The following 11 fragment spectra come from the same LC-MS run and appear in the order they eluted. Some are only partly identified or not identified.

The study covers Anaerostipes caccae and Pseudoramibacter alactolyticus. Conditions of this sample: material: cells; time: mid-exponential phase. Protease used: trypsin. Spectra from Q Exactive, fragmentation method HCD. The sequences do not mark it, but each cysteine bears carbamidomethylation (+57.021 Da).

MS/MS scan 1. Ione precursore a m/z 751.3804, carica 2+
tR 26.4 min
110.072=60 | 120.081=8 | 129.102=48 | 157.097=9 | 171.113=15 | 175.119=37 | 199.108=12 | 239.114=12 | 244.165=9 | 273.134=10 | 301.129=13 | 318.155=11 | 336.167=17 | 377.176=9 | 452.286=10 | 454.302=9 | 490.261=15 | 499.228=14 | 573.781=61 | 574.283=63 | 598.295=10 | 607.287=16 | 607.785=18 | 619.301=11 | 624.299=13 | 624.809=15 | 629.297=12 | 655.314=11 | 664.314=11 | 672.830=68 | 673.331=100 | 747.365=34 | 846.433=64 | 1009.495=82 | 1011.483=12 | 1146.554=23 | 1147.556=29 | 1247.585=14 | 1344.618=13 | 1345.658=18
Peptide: GVPTHYVQELSDR via the M+1 peak (very high)
Ion assignments: 110.072 [imm. H]; 129.102 [a2]; 157.097 [b2]; 171.113 [int PT-28]; 175.119 [y1]; 199.108 [int PT]; 239.114 [int TH]; 273.134 [int HY-28]; 301.129 [int HY]; 318.155 [int PTH-18]; 336.167 [int PTH]; 377.176 [y3]; 490.261 [y4]; 499.228 [int PTHY]; 573.781 [y9^2]; 574.283 [y9^2 M+1]; 598.295 [int PTHYV]; 619.301 [y5]; 624.299 [y10^2]; 655.314 [b6]; 664.314 [y11-17^2]; 672.830 [y11^2]; 673.331 [y11^2 M+1]; 747.365 [y6]; 846.433 [y7]; 1009.495 [y8]; 1011.483 [b9]; 1146.554 [y9]; 1147.556 [y9 M+1]; 1247.585 [y10]

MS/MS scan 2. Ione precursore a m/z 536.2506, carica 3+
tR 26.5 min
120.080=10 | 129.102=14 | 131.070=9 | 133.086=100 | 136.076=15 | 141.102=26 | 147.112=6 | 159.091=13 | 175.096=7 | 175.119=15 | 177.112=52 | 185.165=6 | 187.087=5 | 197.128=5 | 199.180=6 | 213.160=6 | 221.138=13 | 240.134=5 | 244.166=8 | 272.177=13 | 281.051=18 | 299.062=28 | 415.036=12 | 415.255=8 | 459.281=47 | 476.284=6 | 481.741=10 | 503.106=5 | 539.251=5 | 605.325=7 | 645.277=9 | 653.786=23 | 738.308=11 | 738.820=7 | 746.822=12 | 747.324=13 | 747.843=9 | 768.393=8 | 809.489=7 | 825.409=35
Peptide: LWNDDHGYESTLR via the M+1 peak (very high)
Ion assignments: 136.076 [imm. Y]; 159.091 [imm. W]; 175.119 [y1]; 272.177 [a2]; 476.284 [y4]; 481.741 [y8^2]; 539.251 [y9^2]; 605.325 [y5]; 645.277 [y11-17^2]; 653.786 [y11^2]; 738.308 [y12-17^2]; 746.822 [y12^2]; 747.324 [y12^2 M+1]; 768.393 [y6]; 825.409 [y7]

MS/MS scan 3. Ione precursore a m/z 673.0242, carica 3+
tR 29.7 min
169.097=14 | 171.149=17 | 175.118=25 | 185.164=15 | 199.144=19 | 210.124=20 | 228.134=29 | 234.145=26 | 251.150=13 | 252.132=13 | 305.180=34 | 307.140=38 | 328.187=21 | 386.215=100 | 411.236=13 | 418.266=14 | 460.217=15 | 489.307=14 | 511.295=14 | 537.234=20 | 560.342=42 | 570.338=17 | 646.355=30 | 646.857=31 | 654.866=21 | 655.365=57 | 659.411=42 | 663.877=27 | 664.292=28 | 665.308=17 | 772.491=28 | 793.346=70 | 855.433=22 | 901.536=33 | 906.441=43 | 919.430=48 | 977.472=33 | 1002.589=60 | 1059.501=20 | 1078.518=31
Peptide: RKDGIPATVTAIEYDPNR via the M+1 peak (high)
Ion assignments: 175.118 [y1]; 386.215 [y3]; 411.236 [b8-18^2]; 511.295 [b10-18^2]; 570.338 [b5]; 793.346 [y6]; 855.433 [b16-18^2]; 906.441 [y7]; 977.472 [y8]; 1078.518 [y9]

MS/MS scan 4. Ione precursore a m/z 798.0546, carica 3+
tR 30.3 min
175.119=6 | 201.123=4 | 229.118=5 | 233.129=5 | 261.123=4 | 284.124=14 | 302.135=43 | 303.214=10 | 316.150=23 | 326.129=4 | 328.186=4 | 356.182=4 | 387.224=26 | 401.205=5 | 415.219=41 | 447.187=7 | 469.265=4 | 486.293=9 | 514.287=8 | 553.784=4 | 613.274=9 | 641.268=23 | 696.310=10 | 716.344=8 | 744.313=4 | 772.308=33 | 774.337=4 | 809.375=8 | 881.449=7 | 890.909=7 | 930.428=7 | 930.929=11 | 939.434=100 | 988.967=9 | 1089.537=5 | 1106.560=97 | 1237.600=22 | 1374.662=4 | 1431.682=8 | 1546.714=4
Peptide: VSDLVPYADGHMPQGSAAYEKR via the M+1 peak (very high)
Ion assignments: 175.119 [y1]; 201.123 [int DL-28]; 229.118 [int DL]; 233.129 [int PY-28]; 261.123 [int PY]; 284.124 [b3-18]; 302.135 [b3]; 303.214 [y2]; 316.150 [int SDL]; 326.129 [int GHM]; 328.186 [int DLV]; 387.224 [a4]; 415.219 [b4]; 447.187 [int PYAD]; 486.293 [a5]; 514.287 [b5]; 553.784 [y10^2]; 641.268 [int PYADGH]; 716.344 [y13^2]; 809.375 [y15^2]; 881.449 [y8]; 890.909 [y16^2]; 930.428 [y17-18^2]; 930.929 [y17-17^2]; 939.434 [y17^2]; 988.967 [y18^2]; 1089.537 [y10-17]; 1106.560 [y10]; 1237.600 [y11]; 1374.662 [y12]; 1431.682 [y13]; 1546.714 [y14]

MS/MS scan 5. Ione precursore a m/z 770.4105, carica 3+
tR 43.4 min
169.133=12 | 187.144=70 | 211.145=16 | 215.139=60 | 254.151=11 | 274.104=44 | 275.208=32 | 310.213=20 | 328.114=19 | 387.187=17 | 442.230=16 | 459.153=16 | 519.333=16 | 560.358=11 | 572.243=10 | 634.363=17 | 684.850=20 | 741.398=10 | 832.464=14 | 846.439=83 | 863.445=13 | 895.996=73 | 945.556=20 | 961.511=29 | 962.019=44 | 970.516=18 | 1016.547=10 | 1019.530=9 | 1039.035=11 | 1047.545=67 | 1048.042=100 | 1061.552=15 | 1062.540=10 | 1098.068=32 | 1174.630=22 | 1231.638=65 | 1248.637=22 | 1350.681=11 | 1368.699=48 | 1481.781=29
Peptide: LTGDMPLVLHGGTGIPDDMIKK via the M+1 peak (very high)
Ion assignments: 187.144 [a2]; 211.145 [int PL]; 215.139 [b2]; 254.151 [b3-18]; 274.104 [int TGD]; 275.208 [y2]; 310.213 [int PLV]; 328.114 [int PDD]; 387.187 [b4]; 459.153 [int PDDM]; 519.333 [y4]; 560.358 [int PLVLH]; 572.243 [int PDDMI]; 634.363 [y5]; 684.850 [y13^2]; 741.398 [y14^2]; 846.439 [y7]; 895.996 [y17^2]; 961.511 [y18^2]; 962.019 [y18^2 M+1]; 1016.547 [y9]; 1039.035 [y20-17^2]; 1047.545 [y20^2]; 1048.042 [y20^2 M+1]; 1098.068 [y21^2]; 1231.638 [y12]; 1350.681 [y13-18]; 1368.699 [y13]; 1481.781 [y14]

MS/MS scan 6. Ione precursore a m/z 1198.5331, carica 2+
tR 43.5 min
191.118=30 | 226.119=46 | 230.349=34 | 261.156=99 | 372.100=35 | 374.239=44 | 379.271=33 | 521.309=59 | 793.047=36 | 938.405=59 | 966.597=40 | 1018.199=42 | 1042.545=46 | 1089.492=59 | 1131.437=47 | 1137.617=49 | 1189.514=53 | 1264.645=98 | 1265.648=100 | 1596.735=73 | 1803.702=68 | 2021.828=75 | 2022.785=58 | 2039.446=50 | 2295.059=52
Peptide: AFGSCFESEDQRAGMEAFLNK via the M+2 peak (very low); AFGSCFESEDQ(deam)RAGMEAFLNK via the M+1 peak (very low)
The extra dalton could be deamidation or an isotope peak.
Ion assignments, assuming the first: 191.118 [a2]; 261.156 [y2]; 374.239 [y3]; 521.309 [y4]; 1264.645 [y11]; 1265.648 [y11 M+1]

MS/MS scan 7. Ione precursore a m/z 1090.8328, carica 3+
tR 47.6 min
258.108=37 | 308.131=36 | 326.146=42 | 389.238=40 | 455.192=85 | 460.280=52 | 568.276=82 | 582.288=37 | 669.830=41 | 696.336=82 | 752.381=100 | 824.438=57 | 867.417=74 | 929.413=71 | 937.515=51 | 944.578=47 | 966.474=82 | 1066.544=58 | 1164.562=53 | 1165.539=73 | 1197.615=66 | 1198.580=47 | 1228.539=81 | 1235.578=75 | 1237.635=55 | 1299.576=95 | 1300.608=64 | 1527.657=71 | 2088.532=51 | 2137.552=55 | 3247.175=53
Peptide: TSHEIQKIEMWDNEDLADM(ox)VDYEALEK via the M+2 peak (moderate); TSHEIQKIEMWDN(deam)EDLADM(ox)VDYEALEK via the M+1 peak (very low)
The extra dalton could be deamidation or an isotope peak.
Ion assignments, assuming the first: 308.131 [b3-18]; 326.146 [b3]; 389.238 [y3]; 455.192 [b4]; 460.280 [y4]; 568.276 [b5]; 696.336 [b6]; 752.381 [y6]; 824.438 [b7]; 867.417 [y7]; 937.515 [b8]; 966.474 [y8]; 1066.544 [b9]; 1197.615 [b10]; 1228.539 [y10]; 1235.578 [y11-64]; 1299.576 [y11]

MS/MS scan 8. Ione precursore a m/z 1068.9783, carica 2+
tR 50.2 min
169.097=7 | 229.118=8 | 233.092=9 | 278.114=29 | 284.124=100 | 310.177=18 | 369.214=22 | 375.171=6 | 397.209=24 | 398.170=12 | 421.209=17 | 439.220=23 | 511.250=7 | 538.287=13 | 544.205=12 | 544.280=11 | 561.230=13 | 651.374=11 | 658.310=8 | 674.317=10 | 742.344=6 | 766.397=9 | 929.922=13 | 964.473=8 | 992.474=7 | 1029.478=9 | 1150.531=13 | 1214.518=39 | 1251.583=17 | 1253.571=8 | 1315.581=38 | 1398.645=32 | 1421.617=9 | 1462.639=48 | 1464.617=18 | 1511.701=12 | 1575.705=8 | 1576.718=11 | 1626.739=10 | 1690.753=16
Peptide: YNPADIFTGEM(ox)DDLVEYK via the M+1 peak (very high)
Ion assignments: 169.097 [int PA]; 229.118 [int DI]; 278.114 [b2]; 284.124 [int PAD]; 310.177 [y2]; 375.171 [b3]; 397.209 [int PADI]; 398.170 [int NPAD]; 421.209 [y3-18]; 439.220 [y3]; 538.287 [y4]; 544.205 [b5-17]; 544.280 [int PADIF]; 561.230 [b5]; 651.374 [y5]; 674.317 [b6]; 766.397 [y6]; 929.922 [y16^2]; 1150.531 [y10-64]; 1214.518 [y10]; 1251.583 [y11-64]; 1315.581 [y11]; 1398.645 [y12-64]; 1462.639 [y12]; 1575.705 [y13]; 1576.718 [y13 M+1]; 1690.753 [y14]

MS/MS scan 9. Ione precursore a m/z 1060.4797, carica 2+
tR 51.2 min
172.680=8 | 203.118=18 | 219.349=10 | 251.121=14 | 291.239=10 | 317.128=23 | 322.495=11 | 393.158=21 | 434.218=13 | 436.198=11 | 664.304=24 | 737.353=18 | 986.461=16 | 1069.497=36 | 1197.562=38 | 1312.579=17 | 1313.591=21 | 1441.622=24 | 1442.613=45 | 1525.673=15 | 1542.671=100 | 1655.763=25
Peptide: FMNALTEDGAYEITQEMR via the M+1 peak (very high)
Ion assignments: 251.121 [a2]; 317.128 [int MNA]; 393.158 [b3]; 664.304 [y5]; 1069.497 [y8]; 1197.562 [y10]; 1312.579 [y11]; 1313.591 [y11 M+1]; 1441.622 [y12]; 1442.613 [y12 M+1]; 1542.671 [y13]; 1655.763 [y14]

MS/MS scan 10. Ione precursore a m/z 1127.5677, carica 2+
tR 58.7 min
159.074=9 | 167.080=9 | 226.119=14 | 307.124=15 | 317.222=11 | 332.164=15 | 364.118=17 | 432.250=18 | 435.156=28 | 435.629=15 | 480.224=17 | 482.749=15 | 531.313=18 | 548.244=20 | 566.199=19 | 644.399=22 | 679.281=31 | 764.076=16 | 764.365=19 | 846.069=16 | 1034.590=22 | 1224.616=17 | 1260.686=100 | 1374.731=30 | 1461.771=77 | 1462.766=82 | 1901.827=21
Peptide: MLSEM(ox)AISNPEAFTALVDVAK via the M+1 peak (high); M(ox)LSEMAISNPEAFTALVDVAK via the M+1 peak (very low)
The peaks do not settle the modification site.
Ion assignments, assuming the first: 317.222 [y3]; 332.164 [b3]; 364.118 [int SEM(ox)]; 432.250 [y4]; 435.156 [int SEM(ox)A]; 531.313 [y5]; 644.399 [y6]; 679.281 [b6]; 1034.590 [y10]; 1260.686 [y12]; 1374.731 [y13]; 1461.771 [y14]; 1462.766 [y14 M+1]

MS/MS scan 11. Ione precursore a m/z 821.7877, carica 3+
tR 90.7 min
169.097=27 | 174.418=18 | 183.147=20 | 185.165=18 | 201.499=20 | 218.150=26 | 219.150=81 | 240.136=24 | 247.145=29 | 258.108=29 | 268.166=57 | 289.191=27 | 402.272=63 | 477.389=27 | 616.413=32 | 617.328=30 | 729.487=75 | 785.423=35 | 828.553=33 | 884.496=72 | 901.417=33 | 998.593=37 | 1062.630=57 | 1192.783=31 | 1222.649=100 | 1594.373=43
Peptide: FVGAELPAVIGSVCSM(ox)VITILAAK via the M+1 peak (very high)
Ion assignments: 169.097 [int PA]; 218.150 [y2]; 219.150 [a2]; 247.145 [b2]; 258.108 [int GAE]; 268.166 [int PAV]; 289.191 [y3]; 402.272 [y4]; 616.413 [y6]; 617.328 [b6]; 729.487 [y7]; 785.423 [b8]; 828.553 [y8]; 884.496 [b9]; 1062.630 [y10]; 1222.649 [y11]